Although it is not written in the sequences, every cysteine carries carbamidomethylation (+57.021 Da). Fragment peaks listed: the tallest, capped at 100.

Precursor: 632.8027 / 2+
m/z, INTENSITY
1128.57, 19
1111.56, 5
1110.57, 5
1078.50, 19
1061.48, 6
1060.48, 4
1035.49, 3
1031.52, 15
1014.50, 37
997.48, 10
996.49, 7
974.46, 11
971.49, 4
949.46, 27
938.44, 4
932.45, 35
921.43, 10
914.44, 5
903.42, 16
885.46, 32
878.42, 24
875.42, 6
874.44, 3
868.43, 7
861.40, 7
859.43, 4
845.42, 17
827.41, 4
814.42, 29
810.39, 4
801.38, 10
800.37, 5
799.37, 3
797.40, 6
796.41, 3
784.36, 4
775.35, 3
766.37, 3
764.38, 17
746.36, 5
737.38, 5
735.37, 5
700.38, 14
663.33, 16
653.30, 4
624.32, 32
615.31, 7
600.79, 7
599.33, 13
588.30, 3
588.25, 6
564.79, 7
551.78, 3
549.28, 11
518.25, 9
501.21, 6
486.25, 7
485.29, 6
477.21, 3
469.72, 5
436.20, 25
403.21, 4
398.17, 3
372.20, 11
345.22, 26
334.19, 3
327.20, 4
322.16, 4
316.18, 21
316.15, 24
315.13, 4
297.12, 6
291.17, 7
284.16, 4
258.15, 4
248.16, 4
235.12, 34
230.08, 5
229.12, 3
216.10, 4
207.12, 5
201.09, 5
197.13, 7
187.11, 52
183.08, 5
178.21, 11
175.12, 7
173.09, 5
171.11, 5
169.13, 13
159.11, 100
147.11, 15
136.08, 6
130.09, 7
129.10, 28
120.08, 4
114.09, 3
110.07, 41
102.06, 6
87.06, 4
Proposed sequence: SVEANTNINM[+15.9949]R
Estimated confidence: 0.99
Mods: oxidation on M10; Elemental formula: C49H85N17O20S; Calculated monoisotopic mass: 1263.5877 Da; Precursor error: +2.4 ppm; Explained intensity: 44%; Bonds covered: 9 of 10; Stretches of unproven order: S1-V2
Peak annotations: 175.12 = y1, 322.16 = y2, 436.20 = y3, 549.28 = y4, 663.33 = y5, 764.38 = y6, 878.42 = y7, 949.46 = y8, 1078.50 = y9, 187.11 = b2, 316.15 = b3, 372.20 = y3-CH4SO, 485.29 = y4-CH4SO, 599.33 = y5-CH4SO, 700.38 = y6-CH4SO, 814.42 = y7-CH4SO, 861.40 = y7-NH3, 885.46 = y8-CH4SO, 1014.50 = y9-CH4SO, 1060.48 = y9-H2O, 1061.48 = y9-NH3, 159.11 = a2, 297.12 = internal EAN-H2O, 315.13 = internal EAN, 87.06 = immonium N, 102.06 = immonium E

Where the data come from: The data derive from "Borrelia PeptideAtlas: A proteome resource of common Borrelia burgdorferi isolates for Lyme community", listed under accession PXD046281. The sample analysed here came from Borreliella burgdorferi. The sample: run type: fraction series; strain: B31-5A4; extract: total proteome, high pH reversed-phase fractionation; fraction: fraction 10.